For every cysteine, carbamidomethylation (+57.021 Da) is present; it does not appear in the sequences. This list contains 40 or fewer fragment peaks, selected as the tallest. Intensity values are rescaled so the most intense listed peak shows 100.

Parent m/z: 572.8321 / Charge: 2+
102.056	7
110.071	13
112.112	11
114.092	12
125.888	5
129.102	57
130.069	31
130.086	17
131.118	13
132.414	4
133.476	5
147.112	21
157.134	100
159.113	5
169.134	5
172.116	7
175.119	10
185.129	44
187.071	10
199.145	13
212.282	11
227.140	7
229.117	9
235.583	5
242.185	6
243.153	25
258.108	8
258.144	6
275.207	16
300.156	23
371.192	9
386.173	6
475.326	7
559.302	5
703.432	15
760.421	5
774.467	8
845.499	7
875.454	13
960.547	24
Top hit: ALN[Deamidated]AALDSIKK
Confidence: 0.99
Modifications: deamidation on N3
Calculated monoisotopic mass: 1143.6499 Da
Mass error: -0.3 ppm
Matched intensity: 63%
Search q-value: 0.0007
Observed mass: 1143.650 Da
Stretches of unproven order: A1-L2, L6-D7, S8-I9
Identified fragments:
mz,ion
147.112,y1 +K
275.207,y2 +K
475.326,y4 +SI
703.432,y6 +LD
774.467,y7 +A
845.499,y8 +A
960.547,y9 +N[Deamidated]
185.129,b2 +AL
300.156,b3 +N[Deamidated]
371.192,b4 +A
129.102,y1-H2O
130.086,y1-NH3
157.134,a2
187.071,int. N[Deamidated]A
229.117,int. LN[Deamidated]
242.185,int. IK
258.108,int. N[Deamidated]AA

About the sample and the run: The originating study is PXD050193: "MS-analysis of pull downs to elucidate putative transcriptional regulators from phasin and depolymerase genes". The biological source of the sample is Cupriavidus necator H16. Sample details: strain: Re2058/pCB113 (derived from H16); material: promoter pull-down eluate from crude protein extract; medium: mineral salts medium with canola oil and urea; treatment: promoter DNA pull-down. Proteolysis: trypsin. Instrument for these spectra: Q Exactive HF. Fragment peaks have been charge-reduced to 1+ wherever their charge could be determined.